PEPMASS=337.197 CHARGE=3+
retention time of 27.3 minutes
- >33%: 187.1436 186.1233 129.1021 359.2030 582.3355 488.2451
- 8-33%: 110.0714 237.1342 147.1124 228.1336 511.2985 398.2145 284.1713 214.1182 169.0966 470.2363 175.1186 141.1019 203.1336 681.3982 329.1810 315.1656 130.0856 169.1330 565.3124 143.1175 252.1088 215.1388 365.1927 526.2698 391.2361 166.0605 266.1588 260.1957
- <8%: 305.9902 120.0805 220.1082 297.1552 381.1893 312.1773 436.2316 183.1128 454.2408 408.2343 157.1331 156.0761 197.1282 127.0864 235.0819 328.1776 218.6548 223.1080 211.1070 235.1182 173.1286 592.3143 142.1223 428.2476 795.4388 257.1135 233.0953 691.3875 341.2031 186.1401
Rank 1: TLNVALNHK, 99%
Intensity explained: 45%
Precursor neutral mass: 1008.569 Da
Explained peaks: imm H (110.0714) | y(1)-H2O (129.1021) | y(1)-NH3 (130.0856) | y(1) (147.1124) | a(2) (187.1436) | b(2)-H2O (197.1282) | b(2) (215.1388) | y(2)-H2O (266.1588) | y(2) (284.1713) | b(3) (329.1810) | y(6)(2+) (341.2031) | int(LNH) (365.1927) | y(3)-NH3 (381.1893) | y(3) (398.2145) | b(4) (428.2476) | int(ALNH) (436.2316) | y(4) (511.2985) | y(5)-NH3 (565.3124) | y(5) (582.3355) | y(6) (681.3982) | y(7) (795.4388)

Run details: organism=Homo sapiens. Fragmentation type: HCD.